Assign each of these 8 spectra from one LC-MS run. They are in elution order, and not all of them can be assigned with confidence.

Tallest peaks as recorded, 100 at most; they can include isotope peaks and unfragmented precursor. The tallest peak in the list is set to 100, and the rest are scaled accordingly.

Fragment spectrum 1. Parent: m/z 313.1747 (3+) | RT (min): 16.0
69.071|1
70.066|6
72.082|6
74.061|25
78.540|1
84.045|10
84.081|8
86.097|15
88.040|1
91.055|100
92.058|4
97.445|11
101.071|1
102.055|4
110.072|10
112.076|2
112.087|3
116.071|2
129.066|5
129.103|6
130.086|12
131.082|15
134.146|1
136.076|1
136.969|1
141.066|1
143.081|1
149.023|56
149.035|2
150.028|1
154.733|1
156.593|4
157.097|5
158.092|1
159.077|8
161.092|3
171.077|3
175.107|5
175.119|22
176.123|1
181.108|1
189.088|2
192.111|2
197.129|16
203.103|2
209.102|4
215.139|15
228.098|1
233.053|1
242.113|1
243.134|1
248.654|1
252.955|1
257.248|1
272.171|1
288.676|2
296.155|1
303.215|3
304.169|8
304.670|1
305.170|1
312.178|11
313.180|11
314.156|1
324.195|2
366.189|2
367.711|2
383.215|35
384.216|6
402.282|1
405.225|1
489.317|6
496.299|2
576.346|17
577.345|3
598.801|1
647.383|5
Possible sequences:
  TTSASSVKR as its M+1 isotope, probability 0.99
Identified fragments:
a1	74.061
y1	175.119
y5	576.346
K-NH3 immonium	84.081
y4	489.317
V immonium	72.082
y6	647.383
a2	175.107
R-NH3 immonium	112.087
y5 iso1	577.345
y2	303.215
y7(2+)	367.711
b2	203.103
y5(2+)	288.676
y6(2+)	324.195
y1-NH3	158.092
y3	402.282
y1 iso1	176.123

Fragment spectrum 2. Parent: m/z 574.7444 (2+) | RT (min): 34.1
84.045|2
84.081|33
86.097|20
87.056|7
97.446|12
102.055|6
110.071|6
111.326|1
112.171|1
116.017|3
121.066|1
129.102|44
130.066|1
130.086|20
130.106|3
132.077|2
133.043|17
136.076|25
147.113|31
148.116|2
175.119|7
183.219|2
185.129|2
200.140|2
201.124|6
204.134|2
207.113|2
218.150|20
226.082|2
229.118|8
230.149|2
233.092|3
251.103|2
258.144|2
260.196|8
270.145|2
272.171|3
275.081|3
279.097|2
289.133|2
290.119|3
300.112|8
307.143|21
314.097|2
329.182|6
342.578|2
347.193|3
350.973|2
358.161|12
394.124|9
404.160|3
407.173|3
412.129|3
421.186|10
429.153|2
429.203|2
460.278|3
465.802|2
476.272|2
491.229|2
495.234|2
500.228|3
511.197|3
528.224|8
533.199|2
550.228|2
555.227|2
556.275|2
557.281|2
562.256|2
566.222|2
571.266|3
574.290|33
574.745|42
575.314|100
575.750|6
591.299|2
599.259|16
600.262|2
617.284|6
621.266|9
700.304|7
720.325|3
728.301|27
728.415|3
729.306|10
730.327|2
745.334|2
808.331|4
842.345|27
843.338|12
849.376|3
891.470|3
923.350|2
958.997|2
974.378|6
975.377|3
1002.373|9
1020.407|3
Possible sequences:
  C[Pyro-carbamidomethyl]REVAENC[Carbamidomethyl]K, probability 0.75
Identified fragments:
y1-H2O	129.102
precursor(2+)	574.745
K-NH3 immonium	84.081
y1	147.113
b7	842.345
b6	728.301
y2	307.143
y1-NH3	130.086
C(cam) immonium	133.043
b5	599.259
y3	421.186
b6 iso1	729.306
y5	621.266
b8	1002.373
b2	300.112
b4	528.224
a6	700.304
N immonium	87.056
E immonium	102.055
a8	974.378
y3-NH3	404.160
a5	571.266
a8 iso1	975.377
y1-H2O iso1	130.106
b4-NH3	511.197
y2-NH3	290.119
b3-NH3	412.129
a1	116.017
a4	500.228
y7	849.376
y2-H2O	289.133
E-H2O immonium	84.045
b5 iso1	600.262
y4	550.228
b3	429.153
y4-NH3	533.199
y1 iso1	148.116

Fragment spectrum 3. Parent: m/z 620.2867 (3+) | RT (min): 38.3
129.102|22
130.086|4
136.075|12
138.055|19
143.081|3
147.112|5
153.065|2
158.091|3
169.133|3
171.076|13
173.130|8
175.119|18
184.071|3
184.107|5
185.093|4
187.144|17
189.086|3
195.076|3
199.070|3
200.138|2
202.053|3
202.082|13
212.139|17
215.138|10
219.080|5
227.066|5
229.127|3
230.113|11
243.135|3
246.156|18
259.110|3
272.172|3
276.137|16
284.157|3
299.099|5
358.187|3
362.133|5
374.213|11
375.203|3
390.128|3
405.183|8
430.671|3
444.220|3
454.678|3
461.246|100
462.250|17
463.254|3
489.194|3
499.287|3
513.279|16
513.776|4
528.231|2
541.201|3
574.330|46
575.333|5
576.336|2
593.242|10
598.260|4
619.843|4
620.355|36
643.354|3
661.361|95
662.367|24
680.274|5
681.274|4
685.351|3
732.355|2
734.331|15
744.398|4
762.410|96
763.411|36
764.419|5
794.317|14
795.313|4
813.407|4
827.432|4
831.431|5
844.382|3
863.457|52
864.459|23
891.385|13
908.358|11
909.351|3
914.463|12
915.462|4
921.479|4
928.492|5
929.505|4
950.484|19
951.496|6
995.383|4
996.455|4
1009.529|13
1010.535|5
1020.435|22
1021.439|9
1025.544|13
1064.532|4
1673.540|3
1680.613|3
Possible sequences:
  M[Oxidation]KEGMSNNSTTSISQAR as its M+1 isotope, probability 0.98
Identified fragments:
y4	461.246
y7	762.410
y6	661.361
y8	863.457
y5	574.330
y7 iso1	763.411
y6 iso1	662.367
y8 iso1	864.459
y9	950.484
y1	175.119
y2	246.156
y4 iso1	462.250
b2-CH4SO	212.139
b2	276.137
b7	794.317
internal SN	202.082
internal ST-H2O	171.076
b8	908.358
y3	374.213
b5	593.242
b3	405.183
y7 iso2	764.419
b6	680.274
y5 iso1	575.333
internal MS	219.080
b9	995.383
y7-H2O	744.398
b7 iso1	795.313
b6 iso1	681.274
y10	1064.532
y1-NH3	158.091
internal ST	189.086
y4 iso2	463.254
b9-H2O(2+)	489.194
y4-NH3	444.220
b2-NH3	259.110
internal SN-H2O	184.071
y2-NH3	229.127
b8(2+)	454.678
y6-H2O	643.354
y5 iso2	576.336

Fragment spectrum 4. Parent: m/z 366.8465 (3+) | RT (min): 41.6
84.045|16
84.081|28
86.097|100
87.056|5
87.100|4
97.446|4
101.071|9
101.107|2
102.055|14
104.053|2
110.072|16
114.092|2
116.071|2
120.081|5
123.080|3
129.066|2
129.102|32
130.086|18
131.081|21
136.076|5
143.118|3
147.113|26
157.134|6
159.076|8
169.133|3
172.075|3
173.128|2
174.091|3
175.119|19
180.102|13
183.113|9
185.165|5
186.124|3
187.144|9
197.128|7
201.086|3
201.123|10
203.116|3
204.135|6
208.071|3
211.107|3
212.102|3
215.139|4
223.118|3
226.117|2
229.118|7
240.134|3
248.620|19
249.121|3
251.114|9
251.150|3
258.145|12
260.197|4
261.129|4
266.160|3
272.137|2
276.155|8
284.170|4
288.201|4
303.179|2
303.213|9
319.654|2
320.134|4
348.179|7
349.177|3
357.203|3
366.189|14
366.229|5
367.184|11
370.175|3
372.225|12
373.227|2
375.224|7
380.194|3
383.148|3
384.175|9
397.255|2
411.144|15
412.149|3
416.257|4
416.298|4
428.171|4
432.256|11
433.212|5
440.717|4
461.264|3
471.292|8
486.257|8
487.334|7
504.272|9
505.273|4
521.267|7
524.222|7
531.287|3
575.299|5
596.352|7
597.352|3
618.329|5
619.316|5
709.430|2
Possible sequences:
  [Delta:H(2)C(2)]-SHC[Carbamidomethyl]IAEVEK, probability 0.90
Identified fragments:
L/I immonium	86.097
y1-H2O	129.102
K-NH3 immonium	84.081
y1	147.113
y1-NH3	130.086
E-H2O immonium	84.045
H immonium	110.072
b3	411.144
E immonium	102.055
y2-H2O	258.145
b2	251.114
y4	504.272
y2	276.155
y4-H2O	486.257
y3	375.224
y5	575.299
L/I immonium iso1	87.100
y4 iso1	505.273
a3	383.148
b3 iso1	412.149
a2	223.118
K immonium	101.107

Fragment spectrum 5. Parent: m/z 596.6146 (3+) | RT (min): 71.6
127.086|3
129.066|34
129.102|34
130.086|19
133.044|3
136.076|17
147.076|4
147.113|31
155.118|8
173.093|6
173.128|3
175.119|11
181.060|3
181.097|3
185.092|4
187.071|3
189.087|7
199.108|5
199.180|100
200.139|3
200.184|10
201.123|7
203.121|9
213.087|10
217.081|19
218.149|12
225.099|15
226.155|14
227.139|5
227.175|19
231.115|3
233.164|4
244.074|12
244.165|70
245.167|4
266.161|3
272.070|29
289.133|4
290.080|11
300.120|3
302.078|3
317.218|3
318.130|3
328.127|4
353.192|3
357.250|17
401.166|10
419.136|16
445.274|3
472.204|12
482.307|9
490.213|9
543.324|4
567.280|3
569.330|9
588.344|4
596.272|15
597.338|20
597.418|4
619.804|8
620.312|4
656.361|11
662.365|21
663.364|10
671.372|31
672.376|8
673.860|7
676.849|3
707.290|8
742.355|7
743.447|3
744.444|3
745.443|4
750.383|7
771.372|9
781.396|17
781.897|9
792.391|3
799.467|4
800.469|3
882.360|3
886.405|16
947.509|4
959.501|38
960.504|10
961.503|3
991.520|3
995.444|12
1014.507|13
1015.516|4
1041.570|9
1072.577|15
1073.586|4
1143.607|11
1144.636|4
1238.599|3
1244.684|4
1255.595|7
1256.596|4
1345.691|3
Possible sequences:
  EC[Carbamidomethyl]FLSHKDDSPDLPK, probability 0.99
Identified fragments:
y2	244.165
y1-H2O	129.102
y1	147.113
b2-H2O	272.070
y1-NH3	130.086
y3	357.250
b3-H2O	419.136
y2-H2O	226.155
y9	1014.507
y6	656.361
b2	290.080
y5	569.330
y11(2+)	619.804
b12-H2O(2+)	707.290
y2-NH3	227.139
y2 iso1	245.167
y9 iso1	1015.516
C(cam) immonium	133.044
internal SHK	353.192
internal DSP	300.120
y11	1238.599
y10-H2O(2+)	567.280

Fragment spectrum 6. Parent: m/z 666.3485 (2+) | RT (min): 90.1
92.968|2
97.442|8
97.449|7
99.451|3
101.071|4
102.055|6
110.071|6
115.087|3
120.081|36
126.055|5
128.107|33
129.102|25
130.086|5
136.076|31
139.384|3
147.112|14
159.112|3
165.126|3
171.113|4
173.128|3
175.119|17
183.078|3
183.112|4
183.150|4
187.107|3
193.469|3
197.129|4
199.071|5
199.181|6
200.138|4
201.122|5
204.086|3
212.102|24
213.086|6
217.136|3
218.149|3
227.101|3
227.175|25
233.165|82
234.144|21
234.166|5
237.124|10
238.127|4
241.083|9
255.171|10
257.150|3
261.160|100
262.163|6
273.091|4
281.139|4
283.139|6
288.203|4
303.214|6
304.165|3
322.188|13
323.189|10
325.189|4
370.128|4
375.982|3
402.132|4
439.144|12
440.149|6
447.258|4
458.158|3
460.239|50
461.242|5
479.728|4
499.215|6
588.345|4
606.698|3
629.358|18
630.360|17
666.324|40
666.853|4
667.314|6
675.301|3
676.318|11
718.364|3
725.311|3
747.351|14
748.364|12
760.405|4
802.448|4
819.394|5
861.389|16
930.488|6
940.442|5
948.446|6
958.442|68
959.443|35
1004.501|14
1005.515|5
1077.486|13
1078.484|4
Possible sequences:
  FLIPNASQ[Deamidated]PESK, probability 0.98
Identified fragments:
b2	261.160
a2	233.165
y9	958.442
y4	460.239
F immonium	120.081
y9 iso1	959.443
internal LI	227.175
y1-H2O	129.102
internal PN	212.102
y2	234.144
y8	861.389
y1	147.112
y7	747.351
y6	676.318
internal PNA	283.139
b2 iso1	262.163
internal LI-CO	199.181
E immonium	102.055
internal PNASQ[Deamidated]	499.215
y1-NH3	130.086
y4 iso1	461.242
a2 iso1	234.166
y9-H2O	940.442
y9(2+)	479.728
internal IPN	325.189
internal Q[Deamidated]P	227.101

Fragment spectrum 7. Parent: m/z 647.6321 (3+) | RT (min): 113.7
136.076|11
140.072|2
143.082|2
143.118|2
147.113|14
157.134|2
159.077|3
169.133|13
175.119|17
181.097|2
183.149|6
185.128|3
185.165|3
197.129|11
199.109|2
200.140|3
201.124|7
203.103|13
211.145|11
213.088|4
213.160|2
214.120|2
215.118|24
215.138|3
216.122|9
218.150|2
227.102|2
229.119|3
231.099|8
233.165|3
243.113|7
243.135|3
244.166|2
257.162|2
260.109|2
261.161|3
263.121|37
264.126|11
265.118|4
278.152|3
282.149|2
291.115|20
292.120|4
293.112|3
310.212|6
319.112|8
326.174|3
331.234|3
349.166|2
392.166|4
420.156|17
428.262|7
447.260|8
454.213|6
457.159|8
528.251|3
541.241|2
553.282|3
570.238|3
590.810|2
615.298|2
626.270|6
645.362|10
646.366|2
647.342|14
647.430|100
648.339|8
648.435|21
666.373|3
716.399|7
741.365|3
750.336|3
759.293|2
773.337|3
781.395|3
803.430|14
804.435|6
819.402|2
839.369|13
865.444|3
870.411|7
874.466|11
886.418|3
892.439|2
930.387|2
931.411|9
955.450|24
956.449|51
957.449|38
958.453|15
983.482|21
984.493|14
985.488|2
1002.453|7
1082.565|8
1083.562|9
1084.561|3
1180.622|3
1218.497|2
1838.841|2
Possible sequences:
  LPDEDPTAVAGTFSC[Carbamidomethyl]TMK as its M+1 isotope, probability 0.90
Identified fragments:
y1	147.113
b8	839.369
b2	211.145
y8	931.411
y9	1002.453
a2	183.149
y5	626.270
y6	773.337
b7-H2O	750.336
b3	326.174
b5	570.238
y2	278.152
y3-H2O(2+)	181.097

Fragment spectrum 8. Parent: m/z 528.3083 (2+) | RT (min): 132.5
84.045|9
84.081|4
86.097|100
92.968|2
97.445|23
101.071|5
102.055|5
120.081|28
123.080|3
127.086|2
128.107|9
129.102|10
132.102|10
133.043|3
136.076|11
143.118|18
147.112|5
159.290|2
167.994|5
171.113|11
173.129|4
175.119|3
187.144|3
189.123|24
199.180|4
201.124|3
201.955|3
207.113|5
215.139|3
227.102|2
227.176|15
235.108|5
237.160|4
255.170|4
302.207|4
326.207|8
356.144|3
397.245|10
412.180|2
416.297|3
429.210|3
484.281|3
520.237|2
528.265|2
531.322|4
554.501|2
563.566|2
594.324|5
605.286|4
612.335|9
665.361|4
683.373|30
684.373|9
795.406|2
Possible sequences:
  [Acetyl]-LVAASQAALGL, probability 0.90
Identified fragments:
L/I immonium	86.097
b7	683.373
y2	189.123
a2	227.176
y2-H2O	171.113
b4	397.245
y1	132.102
Q-NH3 immonium	84.045
b7 iso1	684.373
a1	128.107
b6	612.335
b3	326.207
b6-H2O	594.324
Q immonium	101.071
b2	255.170
y3	302.207
b7-H2O	665.361
b2-H2O	237.160
b5	484.281

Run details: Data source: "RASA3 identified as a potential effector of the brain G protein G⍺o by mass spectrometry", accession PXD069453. The sample material stems from Mus musculus. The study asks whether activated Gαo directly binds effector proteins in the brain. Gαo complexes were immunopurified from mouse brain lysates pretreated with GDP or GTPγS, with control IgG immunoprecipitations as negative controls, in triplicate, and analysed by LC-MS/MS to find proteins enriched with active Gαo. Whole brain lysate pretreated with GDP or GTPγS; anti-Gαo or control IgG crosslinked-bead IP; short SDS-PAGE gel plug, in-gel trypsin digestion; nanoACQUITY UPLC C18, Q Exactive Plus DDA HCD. Sample details: material: whole brain lysate immunoprecipitate; treatment: anti-Gαo IP, GDP; dose: 100 µM nucleotide; extract: gel plug in-gel tryptic digest. Digestion of the proteins employed trypsin. The measurements used Q Exactive Plus as the mass spectrometer and HCD for fragmentation.